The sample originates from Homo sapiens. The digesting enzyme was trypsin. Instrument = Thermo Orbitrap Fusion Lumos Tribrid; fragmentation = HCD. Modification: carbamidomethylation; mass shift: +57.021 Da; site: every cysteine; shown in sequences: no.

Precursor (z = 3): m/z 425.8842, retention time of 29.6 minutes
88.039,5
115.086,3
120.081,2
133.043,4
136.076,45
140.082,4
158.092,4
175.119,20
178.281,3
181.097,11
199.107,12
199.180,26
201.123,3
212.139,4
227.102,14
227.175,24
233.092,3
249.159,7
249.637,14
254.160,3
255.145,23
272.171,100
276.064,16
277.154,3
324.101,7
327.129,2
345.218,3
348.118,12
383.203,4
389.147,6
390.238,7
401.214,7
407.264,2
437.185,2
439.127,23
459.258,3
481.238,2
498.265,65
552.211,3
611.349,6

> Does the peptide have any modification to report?
Negative.

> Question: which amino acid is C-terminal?
Residue: arginine (R).

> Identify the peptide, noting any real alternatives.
{"LLYCDLPEPR": "firm, 99%"}

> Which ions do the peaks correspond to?
imm(D) (88.039), imm(C(cam)) (133.043), imm(Y) (136.076), y1-NH3+ (158.092), y1+ (175.119), int PE-CO (199.107), a2+ (199.180), int PE (227.102), b2+ (227.175), int LY-CO (249.159), y4++ (249.637), y2-H2O+ (254.160), y2-NH3+ (255.145), y2+ (272.171), int CD (276.064), int LY (277.154), int YC (324.101), y3-H2O+ (383.203), int CDL (389.147), b3+ (390.238), y3+ (401.214), int LYC (437.185), int YCD (439.127), y4-NH3+ (481.238), y4+ (498.265), int LYCD (552.211), y5+ (611.349)

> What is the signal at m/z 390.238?
The peak at m/z 390.238 is assigned to b3+, which represents the first 3 residues (LLY), charge 1+.

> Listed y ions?
y1, y2, y3, y4 and y5.

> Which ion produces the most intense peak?
The peak at m/z 272.171 comes from y2+, that is, the last 2 residues (PR), charge 1+.

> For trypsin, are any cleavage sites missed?
Missed sites: 0.